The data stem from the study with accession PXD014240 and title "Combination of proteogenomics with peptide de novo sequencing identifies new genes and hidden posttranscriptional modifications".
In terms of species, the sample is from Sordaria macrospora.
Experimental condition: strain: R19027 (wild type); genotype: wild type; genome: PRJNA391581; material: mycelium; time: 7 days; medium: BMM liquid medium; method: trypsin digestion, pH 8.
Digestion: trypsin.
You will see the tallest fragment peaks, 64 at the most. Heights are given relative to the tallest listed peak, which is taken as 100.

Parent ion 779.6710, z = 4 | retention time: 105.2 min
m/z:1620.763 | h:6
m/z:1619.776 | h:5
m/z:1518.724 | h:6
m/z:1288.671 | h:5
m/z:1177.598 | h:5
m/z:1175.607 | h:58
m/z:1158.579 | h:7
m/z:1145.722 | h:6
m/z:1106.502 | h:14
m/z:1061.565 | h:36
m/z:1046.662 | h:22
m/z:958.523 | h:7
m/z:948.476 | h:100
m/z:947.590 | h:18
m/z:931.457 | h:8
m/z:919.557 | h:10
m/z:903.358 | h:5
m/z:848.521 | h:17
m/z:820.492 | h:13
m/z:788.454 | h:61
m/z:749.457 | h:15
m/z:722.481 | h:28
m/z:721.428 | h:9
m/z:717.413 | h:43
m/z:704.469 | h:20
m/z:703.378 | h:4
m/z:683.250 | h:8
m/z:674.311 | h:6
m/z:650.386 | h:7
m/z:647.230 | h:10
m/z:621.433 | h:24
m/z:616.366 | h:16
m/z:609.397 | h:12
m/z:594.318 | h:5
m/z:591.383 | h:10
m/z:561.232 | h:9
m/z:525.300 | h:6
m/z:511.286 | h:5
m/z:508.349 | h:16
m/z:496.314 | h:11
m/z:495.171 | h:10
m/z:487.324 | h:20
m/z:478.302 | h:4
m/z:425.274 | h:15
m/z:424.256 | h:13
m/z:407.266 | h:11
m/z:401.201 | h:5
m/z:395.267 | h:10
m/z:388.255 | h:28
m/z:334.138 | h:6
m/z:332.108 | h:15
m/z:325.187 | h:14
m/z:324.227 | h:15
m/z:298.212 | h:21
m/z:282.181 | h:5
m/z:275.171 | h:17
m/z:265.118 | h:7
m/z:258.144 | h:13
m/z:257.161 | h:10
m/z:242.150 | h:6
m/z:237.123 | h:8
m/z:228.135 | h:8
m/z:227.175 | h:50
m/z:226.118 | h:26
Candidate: IIAPLLTPQVVSTYTDDINLC(+57.02)ATEVIQK
Match confidence: firm
Molecular formula: C139H231N33O45S | Observed mass: 3114.655 Da | Order not fixed by the main ion series: P8-Q9, S12-I18, Q27-K28
Marked peaks: 948.476 y8; 788.454 y7; 1175.607 y10; 227.175 b2; 717.413 y6; 1061.565 y9; 722.481 b7; 388.255 y3; 226.118 int(PQ); 621.433 b6; 1046.662 b10; 298.212 b3; 487.324 y4; 704.469 b7-H2O; 947.590 b9; 275.171 y2; 616.366 y5; 508.349 b5; 332.108 int(TDD); 324.227 int(PLL); 425.274 int(PLLT); 325.187 int(PQV); 258.144 y2-NH3; 424.256 int(PQVV); 257.161 y2-H2O; 395.267 b4; 495.171 int(YTDD); 931.457 y8-NH3; 228.135 int(QV); 237.123 int(TY-CO); 265.118 int(TY); 1158.579 y10-NH3; 650.386 int(PLLTPQ); 242.150 int(IQ); 1145.722 b11; 282.181 int(IAP); 511.286 int(PQVVS); 401.201 int(ATEV)